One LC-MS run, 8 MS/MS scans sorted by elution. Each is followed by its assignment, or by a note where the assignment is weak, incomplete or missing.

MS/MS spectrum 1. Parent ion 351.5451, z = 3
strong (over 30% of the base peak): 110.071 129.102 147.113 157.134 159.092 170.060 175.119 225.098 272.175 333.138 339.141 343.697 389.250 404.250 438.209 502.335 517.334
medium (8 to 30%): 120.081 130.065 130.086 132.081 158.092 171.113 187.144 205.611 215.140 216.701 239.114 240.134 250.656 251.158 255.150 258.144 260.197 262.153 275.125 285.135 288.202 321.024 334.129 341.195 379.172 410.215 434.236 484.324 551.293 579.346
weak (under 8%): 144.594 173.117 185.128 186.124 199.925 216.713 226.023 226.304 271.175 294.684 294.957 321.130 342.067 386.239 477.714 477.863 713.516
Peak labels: 110.07 (immonium H); 158.09 (y(1)-17); 175.12 (y(1)); 186.12 (y(3)-18^2); 225.10 (b(2)); 271.18 (y(2)-17); 288.20 (y(2)); 321.13 (b(3)-18); 339.14 (b(3)); 389.25 (y(3)); 410.22 (a(4)); 438.21 (b(4)); 484.32 (y(4)-18); 502.34 (y(4)); 551.29 (b(5))
Top hit: SHNVLLTLR, confident
Order not fixed by the main ion series: S1-H2

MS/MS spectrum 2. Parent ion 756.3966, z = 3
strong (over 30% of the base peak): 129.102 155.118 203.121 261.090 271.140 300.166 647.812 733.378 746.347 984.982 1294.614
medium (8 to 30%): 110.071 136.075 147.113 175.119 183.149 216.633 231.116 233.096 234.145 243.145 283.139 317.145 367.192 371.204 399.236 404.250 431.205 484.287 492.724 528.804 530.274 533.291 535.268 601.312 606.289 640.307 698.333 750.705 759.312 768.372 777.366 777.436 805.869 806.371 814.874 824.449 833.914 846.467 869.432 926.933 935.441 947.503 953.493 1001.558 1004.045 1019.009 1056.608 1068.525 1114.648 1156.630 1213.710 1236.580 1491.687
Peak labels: 110.07 (immonium H); 129.10 (y(1)-18); 147.11 (y(1)); 233.10 (a(2)); 261.09 (b(2)); 367.19 (y(5)^2); 492.72 (b(8)^2); 528.80 (y(8)^2); 606.29 (b(10)^2); 733.38 (y(5)); 846.47 (y(6)); 947.50 (y(15)^2); 1004.05 (y(16)^2); 1056.61 (y(8))
Top hit: MEISKEEHLNPILQDTK[GG]K, probable
Order not fixed by the main ion series: M1-E2, S4-H8, L9-N10, P11-I12, Q14-K17

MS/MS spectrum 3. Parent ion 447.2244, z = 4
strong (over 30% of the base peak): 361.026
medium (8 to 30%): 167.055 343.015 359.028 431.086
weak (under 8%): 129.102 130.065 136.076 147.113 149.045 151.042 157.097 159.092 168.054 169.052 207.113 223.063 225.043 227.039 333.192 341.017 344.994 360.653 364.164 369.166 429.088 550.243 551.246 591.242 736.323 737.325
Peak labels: 129.10 (y(1)-18); 136.08 (immonium Y); 147.11 (y(1)); 159.09 (immonium W); 333.19 (y(2))
Top hit: IAYSGVC[Carbamidomethyl]HTDLHVWK, possible

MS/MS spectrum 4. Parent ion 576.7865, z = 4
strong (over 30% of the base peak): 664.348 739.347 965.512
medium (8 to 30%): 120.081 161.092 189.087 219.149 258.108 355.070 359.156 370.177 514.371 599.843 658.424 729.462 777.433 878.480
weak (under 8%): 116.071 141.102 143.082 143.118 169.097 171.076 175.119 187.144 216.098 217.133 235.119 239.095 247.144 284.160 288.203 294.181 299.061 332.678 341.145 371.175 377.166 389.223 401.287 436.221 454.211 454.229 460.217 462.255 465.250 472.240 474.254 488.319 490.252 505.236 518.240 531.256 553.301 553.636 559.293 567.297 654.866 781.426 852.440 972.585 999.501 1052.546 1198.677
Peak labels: 120.08 (immonium F); 175.12 (y(1)); 219.15 (a(2)); 247.14 (b(2)); 370.18 (y(6)^2); 505.24 (y(4)); 739.35 (y(6)); 999.50 (y(8))
Top hit: VFGAMK[GG]GASDGGIFIPHSENR, probable
Order not fixed by the main ion series: V1-F2, G3-I13, F14-I15, P16-H17, S18-N20

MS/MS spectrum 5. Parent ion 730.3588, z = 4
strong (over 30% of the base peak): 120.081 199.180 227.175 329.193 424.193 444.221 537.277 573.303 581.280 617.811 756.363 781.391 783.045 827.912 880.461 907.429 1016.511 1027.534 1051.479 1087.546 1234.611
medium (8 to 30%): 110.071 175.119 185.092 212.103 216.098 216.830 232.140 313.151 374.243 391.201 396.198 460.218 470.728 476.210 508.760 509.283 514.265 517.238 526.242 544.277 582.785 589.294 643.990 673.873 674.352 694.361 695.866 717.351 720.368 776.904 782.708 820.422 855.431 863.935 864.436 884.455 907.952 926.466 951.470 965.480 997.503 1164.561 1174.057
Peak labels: 110.07 (immonium H); 120.08 (immonium F); 175.12 (y(1)); 212.10 (b(2)); 313.15 (b(3)); 460.22 (b(4)); 514.27 (y(4)-18); 573.30 (b(5)); 720.37 (y(12)^2); 756.36 (y(6)); 776.90 (y(13)^2); 782.71 (y(22)^3); 783.05 (y(22)^3+i); 820.42 (y(14)^2); 855.43 (y(7)); 863.94 (y(15)^2); 864.44 (y(15)^2+i); 926.47 (y(8)); 997.50 (y(9)); 1164.56 (y(22)-18^2)
Top hit: PNTFLPSSSSSSSSLAEK[GG]AAVSHELDR, confident
Order not fixed by the main ion series: P1-N2, P6-S12, A16-K18, S22-D26

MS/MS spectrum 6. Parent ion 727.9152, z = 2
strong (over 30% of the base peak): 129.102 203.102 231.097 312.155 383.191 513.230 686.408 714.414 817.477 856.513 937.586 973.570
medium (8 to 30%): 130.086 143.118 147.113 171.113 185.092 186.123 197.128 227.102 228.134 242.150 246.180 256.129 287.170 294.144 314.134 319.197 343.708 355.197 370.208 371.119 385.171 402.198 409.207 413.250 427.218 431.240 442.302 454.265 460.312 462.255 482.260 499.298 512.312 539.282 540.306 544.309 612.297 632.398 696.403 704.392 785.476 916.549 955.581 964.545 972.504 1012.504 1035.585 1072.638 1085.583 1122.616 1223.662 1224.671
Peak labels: 129.10 (y(1)-18); 130.09 (y(1)-17); 147.11 (y(1)); 185.09 (a(2)); 228.13 (AVG internal); 294.14 (b(3)-18); 312.16 (b(3)); 355.20 (a(4)); 383.19 (b(4)); 454.27 (a(5)); 462.26 (y(4)); 482.26 (b(5)); 539.28 (b(6)); 704.39 (y(5)); 817.48 (y(6)); 916.55 (y(7)); 973.57 (y(8)); 1072.64 (y(9))
Top hit: [Gln->pyro-Glu]-QTVAVGVIK[GG]SVEK, confident
Order not fixed by the main ion series: Q1-V3, S10-E12
Likely interfering peptide: TETSAGFQSLLTAK (2+, m/z 727.38): 231.10 (b(2)); 319.20 (y(3)); 632.40 (y(6)); 964.55 (y(9)); 1035.59 (y(10)); 1122.62 (y(11)); 1223.66 (y(12))

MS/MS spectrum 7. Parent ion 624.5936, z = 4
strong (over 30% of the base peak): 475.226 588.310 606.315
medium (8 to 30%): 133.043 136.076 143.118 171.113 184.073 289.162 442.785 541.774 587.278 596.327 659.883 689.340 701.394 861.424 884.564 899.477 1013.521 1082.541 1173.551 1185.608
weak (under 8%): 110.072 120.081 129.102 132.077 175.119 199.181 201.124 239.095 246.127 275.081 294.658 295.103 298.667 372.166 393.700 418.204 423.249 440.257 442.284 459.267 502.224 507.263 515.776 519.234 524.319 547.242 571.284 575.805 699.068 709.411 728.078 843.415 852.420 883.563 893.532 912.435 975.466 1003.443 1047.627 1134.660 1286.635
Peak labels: 110.07 (immonium H); 175.12 (y(1)); 289.16 (y(2)); 298.67 (y(5)^2); 440.26 (y(12)^3); 459.27 (y(4)); 596.33 (y(5)); 659.88 (y(12)^2); 699.07 (y(19)^3); 709.41 (y(6)); 728.08 (y(20)^3); 893.53 (y(8))
Top hit: [Gln->pyro-Glu]-QTTSNIGHLNKPSIQALIHGLNR, probable
Order not fixed by the main ion series: Q1-T3, N5-K11, P12-Q15, A16-L17, G20-L21
Likely interfering peptide: AVYAHFPINC[Carbamidomethyl]IIGEGGR (3+, m/z 625.32): 171.11 (b(2)); 418.20 (y(4)); 475.23 (y(5)); 588.31 (y(6)); 689.34 (b(6)); 701.39 (y(7)); 861.42 (y(8)); 899.48 (b(8)); 975.47 (y(9)); 1013.52 (b(9)); 1173.55 (b(10)); 1185.61 (y(11)); 1286.64 (b(11))

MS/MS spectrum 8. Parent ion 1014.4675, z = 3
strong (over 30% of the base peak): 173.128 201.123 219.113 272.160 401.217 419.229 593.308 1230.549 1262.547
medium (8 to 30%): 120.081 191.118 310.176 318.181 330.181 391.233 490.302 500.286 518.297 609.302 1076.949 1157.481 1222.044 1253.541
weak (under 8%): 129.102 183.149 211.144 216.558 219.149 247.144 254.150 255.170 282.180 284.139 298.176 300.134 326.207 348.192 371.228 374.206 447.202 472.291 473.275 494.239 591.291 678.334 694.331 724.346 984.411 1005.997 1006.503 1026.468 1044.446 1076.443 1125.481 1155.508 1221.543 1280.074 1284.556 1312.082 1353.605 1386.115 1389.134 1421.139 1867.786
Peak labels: 120.08 (immonium F); 129.10 (y(1)-18); 173.13 (a(2)); 183.15 (PI-28 internal); 191.12 (AF-28 internal); 201.12 (b(2)); 211.14 (PI internal); 219.11 (AF internal); 219.15 (FV-28 internal); 247.14 (FV internal); 254.15 (b(3)-18); 272.16 (b(3)); 284.14 (PW internal); 298.18 (PIS internal); 310.18 (y(2)); 318.18 (VAF internal); 391.23 (a(4)); 401.22 (b(4)-18); 419.23 (b(4)); 447.20 (PWY internal); 490.30 (a(5)); 500.29 (b(5)-18); 518.30 (b(5)); 593.31 (y(4)); 694.33 (PISGW[Oxidation]H internal); 724.35 (y(5)); 984.41 (y(16)^2); 1026.47 (y(8)); 1076.44 (y(17)-18^2); 1076.95 (y(17)-17^2); 1125.48 (y(19)-64^2); 1155.51 (y(9)); 1157.48 (y(19)^2); 1230.55 (y(21)-64^2); 1253.54 (y(21)-18^2); 1262.55 (y(21)^2); 1284.56 (y(10)); 1312.08 (y(22)^2); 1389.13 (y(24)-64^2); 1421.14 (y(24)^2)
Top hit: TVAFVPISGW[Oxidation]HGDNM[Oxidation]IEESTNMPWYK, likely; TVAFVPISGWH[Oxidation]GDNM[Oxidation]IEESTNMPWYK, unlikely

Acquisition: The sample analysed here came from Phaffia rhodozyma. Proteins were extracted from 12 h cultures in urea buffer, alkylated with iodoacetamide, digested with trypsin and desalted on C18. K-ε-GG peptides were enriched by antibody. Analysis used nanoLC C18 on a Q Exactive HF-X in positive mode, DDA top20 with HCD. Sample details: strain: CBS 6938; genotype: wild type; material: cells; time: 12 h culture; extract: K-ε-GG ubiquitin remnant peptide enrichment. The proteins were cleaved with trypsin. The instrument was Q Exactive HF-X, and the fragmentation method was HCD.